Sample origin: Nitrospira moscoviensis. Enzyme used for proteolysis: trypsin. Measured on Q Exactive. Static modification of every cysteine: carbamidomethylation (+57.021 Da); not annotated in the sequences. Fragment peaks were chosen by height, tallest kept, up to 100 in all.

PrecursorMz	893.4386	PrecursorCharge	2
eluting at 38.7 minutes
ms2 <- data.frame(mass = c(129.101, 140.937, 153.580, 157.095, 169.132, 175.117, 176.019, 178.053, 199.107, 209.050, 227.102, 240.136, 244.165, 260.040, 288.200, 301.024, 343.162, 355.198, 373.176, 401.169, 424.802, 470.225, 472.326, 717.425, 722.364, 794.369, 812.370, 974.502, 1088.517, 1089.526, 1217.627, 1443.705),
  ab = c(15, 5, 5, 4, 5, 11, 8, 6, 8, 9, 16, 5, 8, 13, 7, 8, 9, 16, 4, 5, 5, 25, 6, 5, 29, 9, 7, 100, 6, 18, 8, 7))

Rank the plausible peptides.
VGADPEKDPCGTSAILR, confident, 99%

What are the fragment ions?
y1 +R 175.117
y2 +L 288.200
y4 +AI 472.326
y7 +GTS 717.425
y9 +PC 974.502
y10 +D 1089.526
y11 +K 1217.627
y13 +PE 1443.705
y13++ 722.364
b2 +VG 157.095
b4 +AD 343.162
b8 812.370
b8-H2O 794.369
a2 129.101
internal PE-CO 199.107
internal PE 227.102
internal PEK 355.198

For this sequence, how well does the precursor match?
Taking 893.4436 as the calculated m/z, the error equals -5.6 ppm.

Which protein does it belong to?
Uncharacterized protein (NITMOv2_4282, A0A0K2GIG8), residues 83 to 99.